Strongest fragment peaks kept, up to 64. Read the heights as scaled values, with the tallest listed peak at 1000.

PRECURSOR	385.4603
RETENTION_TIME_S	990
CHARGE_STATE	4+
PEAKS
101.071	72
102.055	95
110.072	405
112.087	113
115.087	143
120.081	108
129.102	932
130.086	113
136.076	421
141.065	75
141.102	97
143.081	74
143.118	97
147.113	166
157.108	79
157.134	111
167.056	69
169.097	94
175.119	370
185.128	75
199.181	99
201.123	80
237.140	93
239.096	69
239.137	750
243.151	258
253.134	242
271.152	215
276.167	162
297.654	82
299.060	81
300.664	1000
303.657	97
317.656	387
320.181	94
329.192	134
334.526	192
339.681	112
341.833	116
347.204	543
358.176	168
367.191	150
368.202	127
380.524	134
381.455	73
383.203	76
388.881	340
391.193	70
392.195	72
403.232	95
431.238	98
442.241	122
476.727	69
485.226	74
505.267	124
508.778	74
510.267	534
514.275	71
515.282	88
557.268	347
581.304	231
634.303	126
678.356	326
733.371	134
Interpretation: RNPHEVKPAYATR 99%
Modifications: none
Theoretical neutral mass: 1537.8114 Da
Share of listed intensity explained: 46%
Cleavages seen: 11 of 12
Source protein: Prolyl hydroxylase EGLN2 (EGLN2, Q96KS0)
Protein positions: 355-367
Protein's organism: Homo sapiens
Neutral mass: 1537.812 Da
Order not shown by the fragments: R1-N2
Fragment ions: {"Imm-E": 102.055, "Imm-H": 110.072, "Imm-R-NH3": 112.087, "Imm-Y": 136.076, "int(PA-CO)": 141.102, "y1-H2O": 157.108, "int(PA)": 169.097, "y1": 175.119, "b4++": 253.134, "b2": 271.152, "y2": 276.167, "b5++": 317.656, "b8+++": 320.181, "y3-H2O": 329.192, "y6++": 339.681, "y3": 347.204, "b6++": 367.191, "b3": 368.202, "b7++": 431.238, "b4": 505.267, "y9-H2O++": 508.778, "y4": 510.267, "b9++": 515.282, "y5": 581.304, "b5": 634.303, "y6": 678.356, "b6": 733.371}

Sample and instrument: The sample under study is from Homo sapiens. Sample details: strain: HEK293T; medium: DMEM with 10% fetal calf serum and 2 mM glutamine; method: Q Exactive, HCD, label-free. The digest was prepared with trypsin. Ions fragmented via HCD.